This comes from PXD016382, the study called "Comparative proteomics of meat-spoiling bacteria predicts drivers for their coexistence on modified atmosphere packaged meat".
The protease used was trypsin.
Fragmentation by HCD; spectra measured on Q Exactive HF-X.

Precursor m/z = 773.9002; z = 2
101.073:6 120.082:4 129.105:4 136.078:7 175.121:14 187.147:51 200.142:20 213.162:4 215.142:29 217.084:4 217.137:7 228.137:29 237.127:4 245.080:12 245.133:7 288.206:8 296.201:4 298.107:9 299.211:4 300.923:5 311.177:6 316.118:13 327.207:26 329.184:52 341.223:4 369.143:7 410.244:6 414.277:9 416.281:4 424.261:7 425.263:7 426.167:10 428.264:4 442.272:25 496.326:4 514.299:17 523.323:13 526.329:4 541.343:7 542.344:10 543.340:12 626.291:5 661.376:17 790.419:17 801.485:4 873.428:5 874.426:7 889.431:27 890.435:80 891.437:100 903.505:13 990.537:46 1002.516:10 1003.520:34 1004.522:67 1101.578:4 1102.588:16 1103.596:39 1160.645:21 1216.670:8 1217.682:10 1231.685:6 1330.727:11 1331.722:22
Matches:
- EDAAGLSLEFPEIR (0.99)
Modifications: none
Formula: C68H107N17O24
Monoisotopic mass: 1545.7675 Da
Share of listed intensity explained: 25%
Cleavages seen: 9 of 13
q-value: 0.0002
Source protein: 1-deoxy-D-xylulose 5-phosphate reductoisomerase (dxr, A0AAW9K0T2)
Protein positions: 60-73
Measured neutral mass: 1545.786 Da
Fragment annotation:
101.073 6 ?
120.082 4 Imm-F
129.105 4 ?
136.078 7 ?
175.121 14 y1
187.147 51 ?
200.142 20 ?
213.162 4 ?
215.142 29 ?
217.084 4 a2
217.137 7 ?
228.137 29 ?
237.127 4 ?
245.080 12 b2
245.133 7 ?
288.206 8 y2
296.201 4 ?
298.107 9 b3-H2O
299.211 4 ?
300.923 5 ?
311.177 6 ?
316.118 13 b3
327.207 26 ?
329.184 52 internal-AGLS
341.223 4 ?
369.143 7 b4-H2O
410.244 6 ?
414.277 9 ?
416.281 4 ?
424.261 7 ?
425.263 7 ?
426.167 10 b5-H2O
428.264 4 ?
442.272 25 ?
496.326 4 ?
514.299 17 ?
523.323 13 ?
526.329 4 ?
541.343 7 ?
542.344 10 ?
543.340 12 ?
626.291 5 b7-H2O
661.376 17 y5
790.419 17 y6
801.485 4 ?
873.428 5 ?
874.426 7 ?
889.431 27 ?
890.435 80 ?
891.437 100 ?
903.505 13 y7
990.537 46 y8
1002.516 10 ?
1003.520 34 ?
1004.522 67 ?
1101.578 4 ?
1102.588 16 ?
1103.596 39 ?
1160.645 21 y10
1216.670 8 ?
1217.682 10 ?
1231.685 6 y11
1330.727 11 ?
1331.722 22 ?